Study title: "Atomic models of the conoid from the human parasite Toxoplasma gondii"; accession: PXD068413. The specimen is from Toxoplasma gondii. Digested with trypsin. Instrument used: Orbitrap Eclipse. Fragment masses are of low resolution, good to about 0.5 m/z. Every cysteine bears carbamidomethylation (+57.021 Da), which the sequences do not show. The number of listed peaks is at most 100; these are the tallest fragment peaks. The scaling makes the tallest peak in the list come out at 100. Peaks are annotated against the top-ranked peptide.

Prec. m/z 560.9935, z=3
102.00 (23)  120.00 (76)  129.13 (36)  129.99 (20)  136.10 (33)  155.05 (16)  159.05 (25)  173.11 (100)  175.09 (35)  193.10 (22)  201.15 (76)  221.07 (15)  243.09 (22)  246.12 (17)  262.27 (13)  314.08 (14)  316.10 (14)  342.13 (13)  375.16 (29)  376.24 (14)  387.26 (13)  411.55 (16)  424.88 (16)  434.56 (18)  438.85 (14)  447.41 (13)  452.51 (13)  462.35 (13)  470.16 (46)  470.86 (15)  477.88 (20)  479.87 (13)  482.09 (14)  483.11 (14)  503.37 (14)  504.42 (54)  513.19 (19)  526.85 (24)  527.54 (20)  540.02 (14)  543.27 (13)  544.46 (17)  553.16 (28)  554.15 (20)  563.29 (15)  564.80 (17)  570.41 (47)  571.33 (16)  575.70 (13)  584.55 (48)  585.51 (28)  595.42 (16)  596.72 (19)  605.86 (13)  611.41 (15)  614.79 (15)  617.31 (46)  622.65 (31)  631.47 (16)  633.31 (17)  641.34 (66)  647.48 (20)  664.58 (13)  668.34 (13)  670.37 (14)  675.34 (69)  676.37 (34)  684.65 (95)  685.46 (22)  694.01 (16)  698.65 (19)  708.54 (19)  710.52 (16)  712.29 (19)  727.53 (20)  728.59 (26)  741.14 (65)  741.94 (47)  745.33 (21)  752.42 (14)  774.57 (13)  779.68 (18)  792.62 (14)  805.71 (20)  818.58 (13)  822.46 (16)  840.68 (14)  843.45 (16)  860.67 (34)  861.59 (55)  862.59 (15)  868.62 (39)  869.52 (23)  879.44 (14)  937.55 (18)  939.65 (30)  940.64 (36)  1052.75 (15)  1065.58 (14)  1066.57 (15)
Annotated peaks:
175.09 y1 +R
246.12 y2 +A
570.41 y5 +PQV
868.62 y8 +GLK
939.65 y9 +A
470.16 y9++
1052.75 y10 +L
526.85 y10++
584.55 y11++ +D
641.34 y12++ +I
684.65 y13++ +S
741.14 y14++ +L
805.71 y15++ +E
201.15 b2 +AE
173.11 a2
571.33 y5 isotope
869.52 y8 isotope
Peptide: AELSIDLAGLKPQVAR
Certainty: confident, 99%
Other contenders: nothing close
Mods: none; Error: +1.0 ppm; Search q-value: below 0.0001; From protein: Aquarius, putative (TGME49_314410, S8G2P7); Residues: 930-945; Organism: Toxoplasma gondii; Precursor neutral mass: 1679.959 Da; Residues whose order the peaks leave open: G9-K11, P12-V14